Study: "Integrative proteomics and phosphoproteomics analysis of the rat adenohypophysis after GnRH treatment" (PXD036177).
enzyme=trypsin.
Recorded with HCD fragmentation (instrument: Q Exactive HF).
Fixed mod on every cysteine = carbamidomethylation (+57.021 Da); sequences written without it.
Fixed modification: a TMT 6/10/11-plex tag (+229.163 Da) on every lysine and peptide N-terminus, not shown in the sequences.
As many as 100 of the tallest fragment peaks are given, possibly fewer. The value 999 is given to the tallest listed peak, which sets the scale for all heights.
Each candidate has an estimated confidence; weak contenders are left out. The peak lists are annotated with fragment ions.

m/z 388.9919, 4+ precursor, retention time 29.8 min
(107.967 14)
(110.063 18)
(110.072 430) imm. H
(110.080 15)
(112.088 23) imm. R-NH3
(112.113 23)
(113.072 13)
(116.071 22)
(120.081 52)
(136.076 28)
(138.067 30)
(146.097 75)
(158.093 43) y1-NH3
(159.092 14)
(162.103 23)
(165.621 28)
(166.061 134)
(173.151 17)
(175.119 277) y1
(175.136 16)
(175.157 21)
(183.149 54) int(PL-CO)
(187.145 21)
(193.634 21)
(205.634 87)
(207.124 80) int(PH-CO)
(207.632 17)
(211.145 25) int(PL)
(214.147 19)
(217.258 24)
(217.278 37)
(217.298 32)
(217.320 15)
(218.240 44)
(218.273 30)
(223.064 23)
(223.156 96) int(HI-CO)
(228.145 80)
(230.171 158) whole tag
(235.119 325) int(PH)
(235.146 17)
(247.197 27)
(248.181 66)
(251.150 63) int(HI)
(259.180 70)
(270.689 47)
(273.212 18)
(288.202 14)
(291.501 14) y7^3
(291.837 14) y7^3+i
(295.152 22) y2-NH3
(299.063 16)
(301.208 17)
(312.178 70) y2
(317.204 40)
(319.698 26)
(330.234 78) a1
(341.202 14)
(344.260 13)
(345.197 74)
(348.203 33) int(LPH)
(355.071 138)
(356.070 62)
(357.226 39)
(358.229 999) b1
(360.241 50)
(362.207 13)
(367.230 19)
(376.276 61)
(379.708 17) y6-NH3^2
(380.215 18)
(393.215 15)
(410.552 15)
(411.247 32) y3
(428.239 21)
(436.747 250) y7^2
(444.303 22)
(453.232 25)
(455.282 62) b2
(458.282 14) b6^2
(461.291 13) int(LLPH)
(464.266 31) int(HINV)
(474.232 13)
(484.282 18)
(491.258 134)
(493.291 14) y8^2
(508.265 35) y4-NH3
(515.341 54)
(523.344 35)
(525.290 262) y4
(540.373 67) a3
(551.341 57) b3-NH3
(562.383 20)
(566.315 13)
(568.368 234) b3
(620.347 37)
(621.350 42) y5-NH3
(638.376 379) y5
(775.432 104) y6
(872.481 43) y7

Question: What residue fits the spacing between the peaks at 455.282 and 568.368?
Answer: Spacing 113.086 -> leucine or isoleucine (L/I), residue mass 113.084.

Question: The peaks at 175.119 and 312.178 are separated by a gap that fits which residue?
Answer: The residue mass of histidine (H) is 137.059, which matches the gap of 137.059.

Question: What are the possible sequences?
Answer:
1. QPLLPHINVHR [0.90]